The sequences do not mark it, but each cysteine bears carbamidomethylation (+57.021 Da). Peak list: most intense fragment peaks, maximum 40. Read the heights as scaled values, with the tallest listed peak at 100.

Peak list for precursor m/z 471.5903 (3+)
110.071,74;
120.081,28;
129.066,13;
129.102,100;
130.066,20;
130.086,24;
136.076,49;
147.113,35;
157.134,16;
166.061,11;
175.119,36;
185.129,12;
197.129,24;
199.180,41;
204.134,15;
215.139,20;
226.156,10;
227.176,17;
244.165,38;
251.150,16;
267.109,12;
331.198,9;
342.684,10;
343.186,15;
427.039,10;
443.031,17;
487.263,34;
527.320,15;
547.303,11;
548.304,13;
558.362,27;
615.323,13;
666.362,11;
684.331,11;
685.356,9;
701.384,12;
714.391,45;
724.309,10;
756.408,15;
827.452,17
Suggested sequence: IHGMDTSISVKPK [90%]
Mods: none
Precursor mass error: -0.2 ppm
Protein: Vacuolar protein sorting 13 homolog C (VPS13C, G1SID3)
Position in protein: 1567-1579
Taxon: Oryctolagus cuniculus
Measured neutral mass: 1411.749 Da
Order taken from the database: I1-H2, G3-I8, S9-K11
Peak labels: 129.102 y1-H2O, 110.071 immonium H, 244.165 y2, 147.113 y1, 558.362 y5, 130.086 y1-NH3, 251.150 b2, 724.309 b7-H2O, 226.156 y2-H2O

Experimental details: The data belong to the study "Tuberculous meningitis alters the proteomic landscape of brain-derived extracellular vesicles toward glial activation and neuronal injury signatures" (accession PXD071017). Sample source (organism): Oryctolagus cuniculus. enzyme=trypsin. Measurements were performed with Orbitrap Exploris 240 as the instrument.